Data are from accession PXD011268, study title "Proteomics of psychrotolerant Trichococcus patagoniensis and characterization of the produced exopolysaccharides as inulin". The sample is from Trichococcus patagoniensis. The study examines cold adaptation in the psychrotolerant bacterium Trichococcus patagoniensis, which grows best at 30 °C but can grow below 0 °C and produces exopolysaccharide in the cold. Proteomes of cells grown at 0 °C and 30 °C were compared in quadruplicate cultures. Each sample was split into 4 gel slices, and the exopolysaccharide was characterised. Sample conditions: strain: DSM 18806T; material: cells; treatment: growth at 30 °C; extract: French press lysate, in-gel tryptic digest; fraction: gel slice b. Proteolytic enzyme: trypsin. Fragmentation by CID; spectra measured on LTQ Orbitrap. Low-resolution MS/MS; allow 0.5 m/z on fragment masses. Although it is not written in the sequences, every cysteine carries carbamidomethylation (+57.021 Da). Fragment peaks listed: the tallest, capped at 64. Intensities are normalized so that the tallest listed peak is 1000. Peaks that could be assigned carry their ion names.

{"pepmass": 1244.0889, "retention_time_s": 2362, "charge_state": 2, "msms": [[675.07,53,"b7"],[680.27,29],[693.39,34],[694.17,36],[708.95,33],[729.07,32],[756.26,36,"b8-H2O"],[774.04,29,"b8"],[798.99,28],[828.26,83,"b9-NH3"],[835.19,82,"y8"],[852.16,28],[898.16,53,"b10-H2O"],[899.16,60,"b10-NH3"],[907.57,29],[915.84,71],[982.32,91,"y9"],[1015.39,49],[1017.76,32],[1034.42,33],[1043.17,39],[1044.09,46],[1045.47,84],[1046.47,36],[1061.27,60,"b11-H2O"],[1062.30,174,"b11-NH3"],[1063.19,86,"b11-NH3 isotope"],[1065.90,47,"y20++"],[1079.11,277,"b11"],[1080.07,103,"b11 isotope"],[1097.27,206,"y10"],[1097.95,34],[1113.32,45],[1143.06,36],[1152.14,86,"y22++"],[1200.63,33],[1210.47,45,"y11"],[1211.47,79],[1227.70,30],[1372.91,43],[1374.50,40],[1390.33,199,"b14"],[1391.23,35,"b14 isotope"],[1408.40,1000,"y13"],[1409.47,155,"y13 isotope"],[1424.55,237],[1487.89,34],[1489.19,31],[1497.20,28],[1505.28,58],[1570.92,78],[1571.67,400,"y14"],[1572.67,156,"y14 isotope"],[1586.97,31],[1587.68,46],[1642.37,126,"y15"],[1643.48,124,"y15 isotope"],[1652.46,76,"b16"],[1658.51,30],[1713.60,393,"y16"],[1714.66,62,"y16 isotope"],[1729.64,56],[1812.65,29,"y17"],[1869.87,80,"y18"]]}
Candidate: ALGDNM[+15.9949]GVAAYPTIDFGSGEVQMK (99%)
Explained intensity: 73%; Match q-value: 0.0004; From protein: Carbohydrate ABC transporter substrate-binding protein (CUT1 family) (C8U37_104100, A0A2T5INT0); Protein positions: 273-296; Protein's organism: Trichococcus patagoniensis; Measured neutral mass: 2486.163 Da; Stretches of unproven order: A1-L2, G3-D4, N5-M6, P12-T13, G17-K24